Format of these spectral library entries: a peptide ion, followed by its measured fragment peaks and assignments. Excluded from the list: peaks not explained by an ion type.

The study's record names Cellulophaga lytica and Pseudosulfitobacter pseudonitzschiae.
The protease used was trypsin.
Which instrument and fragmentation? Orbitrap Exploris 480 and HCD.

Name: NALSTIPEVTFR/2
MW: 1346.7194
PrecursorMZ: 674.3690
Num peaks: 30
158.092 19 a2
175.119 3 y1
186.087 29 b2
201.124 2 internal-LS
227.102 1 internal-PE
271.176 4 a3
281.162 3 b3-H2O
282.145 5 b3-NH3
299.171 37 b3
326.171 2 internal-PEV
368.194 2 b4-H2O
374.703 3 y6 2+
386.204 5 b4
406.209 1 y3-NH3
423.237 2 y3
427.218 1 internal-PEVT
469.241 7 b5-H2O
487.255 2 b5
522.303 6 y4
582.325 3 b6-H2O
651.346 2 y5
730.396 1 y6-H2O
731.374 3 y6-NH3
748.399 100 y6
843.479 3 y7-H2O
861.483 13 y7
962.531 21 y8
1031.555 2 y9-H2O
1049.563 59 y9
1162.648 14 y10
Confidence in the match: near certain